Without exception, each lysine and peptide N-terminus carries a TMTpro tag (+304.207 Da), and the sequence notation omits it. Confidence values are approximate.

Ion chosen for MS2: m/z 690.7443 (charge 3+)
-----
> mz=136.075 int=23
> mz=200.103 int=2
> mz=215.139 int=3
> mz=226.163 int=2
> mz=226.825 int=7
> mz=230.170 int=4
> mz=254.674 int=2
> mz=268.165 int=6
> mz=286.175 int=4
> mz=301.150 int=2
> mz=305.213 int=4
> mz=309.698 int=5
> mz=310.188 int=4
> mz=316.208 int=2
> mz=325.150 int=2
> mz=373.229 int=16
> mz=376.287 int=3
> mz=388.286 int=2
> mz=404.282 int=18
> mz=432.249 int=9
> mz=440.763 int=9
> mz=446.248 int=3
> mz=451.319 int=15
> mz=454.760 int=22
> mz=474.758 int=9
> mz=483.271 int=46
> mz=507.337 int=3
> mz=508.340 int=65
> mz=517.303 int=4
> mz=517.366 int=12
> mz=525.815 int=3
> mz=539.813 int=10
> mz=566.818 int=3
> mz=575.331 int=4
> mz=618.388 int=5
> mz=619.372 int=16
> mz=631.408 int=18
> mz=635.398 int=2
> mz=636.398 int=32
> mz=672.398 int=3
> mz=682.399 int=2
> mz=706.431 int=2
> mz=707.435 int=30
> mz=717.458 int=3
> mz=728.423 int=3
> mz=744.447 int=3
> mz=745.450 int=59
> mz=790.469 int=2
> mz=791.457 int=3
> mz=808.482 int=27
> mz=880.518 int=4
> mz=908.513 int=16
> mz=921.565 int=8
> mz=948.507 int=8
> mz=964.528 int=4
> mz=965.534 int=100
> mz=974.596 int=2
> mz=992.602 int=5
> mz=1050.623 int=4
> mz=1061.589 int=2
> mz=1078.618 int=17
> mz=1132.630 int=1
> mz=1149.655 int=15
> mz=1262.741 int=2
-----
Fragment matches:
m/z 136.075: imm. Y
m/z 200.103: int(AQ)
m/z 215.139: int(LT)
m/z 226.163: y1++
m/z 254.674: y2++
m/z 268.165: int(ALT-H2O)
m/z 286.175: int(ALT)
m/z 301.150: int(TAQ)
m/z 305.213: whole tag
m/z 310.188: y3-NH3++
m/z 376.287: a1
m/z 404.282: b1
m/z 451.319: y1
m/z 508.340: y2
m/z 517.366: b2
m/z 618.388: y3-H2O
m/z 619.372: y3-NH3
m/z 631.408: b3
m/z 636.398: y3
m/z 707.435: y4
m/z 717.458: a4
m/z 728.423: b4-NH3
m/z 745.450: b4
m/z 790.469: y5-H2O
m/z 791.457: y5-NH3
m/z 808.482: y5
m/z 880.518: a5
m/z 908.513: b5
m/z 921.565: y6
m/z 948.507: b6-NH3
m/z 965.534: b6
m/z 974.596: y7-H2O
m/z 992.602: y7
m/z 1050.623: a7
m/z 1061.589: b7-NH3
m/z 1078.618: b7
m/z 1132.630: b8-NH3
m/z 1149.655: b8
m/z 1262.741: b9
Peptide candidates:
#1 VLNNYGIALTAQGK - 99%
Formula: C81[13C]14H158N20[15N]4O26
Error: -0.9 ppm
Cleavages seen: 13 of 13
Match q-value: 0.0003
Protein match: Adventurous gliding motility protein T (aglT, Q6MPL6)
Protein positions: 197-210
Observed mass: 2069.211 Da

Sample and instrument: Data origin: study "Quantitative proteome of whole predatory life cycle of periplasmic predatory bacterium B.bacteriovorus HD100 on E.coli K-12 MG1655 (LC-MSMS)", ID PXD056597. The biological material was derived from Bdellovibrio bacteriovorus HD100. The sample: strain: HD100 and K-12 MG1655; material: cell pellet; genotype: wild type; medium: Ca/HEPES buffer. Enzymatic digestion was performed using trypsin. What were the spectra measured on? Orbitrap Fusion Lumos.